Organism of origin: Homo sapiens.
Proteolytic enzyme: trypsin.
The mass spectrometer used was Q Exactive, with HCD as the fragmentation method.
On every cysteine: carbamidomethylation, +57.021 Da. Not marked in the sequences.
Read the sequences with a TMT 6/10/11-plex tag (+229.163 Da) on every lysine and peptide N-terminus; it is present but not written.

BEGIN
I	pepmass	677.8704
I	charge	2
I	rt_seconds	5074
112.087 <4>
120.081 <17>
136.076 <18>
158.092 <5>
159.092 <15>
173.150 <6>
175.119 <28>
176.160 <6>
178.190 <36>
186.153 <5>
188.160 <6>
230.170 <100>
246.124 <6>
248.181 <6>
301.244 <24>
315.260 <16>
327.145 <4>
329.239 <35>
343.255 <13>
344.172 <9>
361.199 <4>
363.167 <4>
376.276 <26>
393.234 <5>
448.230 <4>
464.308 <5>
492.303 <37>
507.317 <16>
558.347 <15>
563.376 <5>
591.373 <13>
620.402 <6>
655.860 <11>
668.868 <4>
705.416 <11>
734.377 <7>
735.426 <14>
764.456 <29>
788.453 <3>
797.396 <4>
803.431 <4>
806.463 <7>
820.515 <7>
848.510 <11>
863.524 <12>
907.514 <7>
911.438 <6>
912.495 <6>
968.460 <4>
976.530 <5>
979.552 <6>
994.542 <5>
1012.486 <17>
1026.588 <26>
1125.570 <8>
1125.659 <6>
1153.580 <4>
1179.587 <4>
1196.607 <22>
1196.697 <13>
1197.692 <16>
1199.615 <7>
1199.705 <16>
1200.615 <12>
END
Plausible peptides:
* ITNFTTSWR: secure
Mods: only the fixed ones
Formula: C59[13C]4H96N15[15N]O17
Monoisotopic mass: 1353.7244 Da
Mass error: +1.4 ppm
Stretches of unproven order: none
Peak identities:
  112.09 immonium R-NH3
  120.08 immonium F
  158.09 y1-NH3
  159.09 immonium W
  175.12 y1
  230.17 cleaved tag
  315.26 a1
  343.26 b1
  344.17 y2-NH3
  361.20 y2
  363.17 internal TNF
  448.23 y3
  558.35 b3
  668.87 precursor-H2O 2+
  705.42 b4
  788.45 b5-H2O
  797.40 y6
  806.46 b5
  907.51 b6
  911.44 y7
  976.53 b7-H2O
  994.54 b7
  1012.49 y8
Another precursor seems to contribute: VYVSGLMK, charge 2, m/z 677.91; its peaks: y1 376.28, b2 492.30, y2 507.32, b3 591.37, y3 620.40, b5 735.43, y5 764.46, b6 848.51, y6 863.52, b7 979.55, y7 1026.59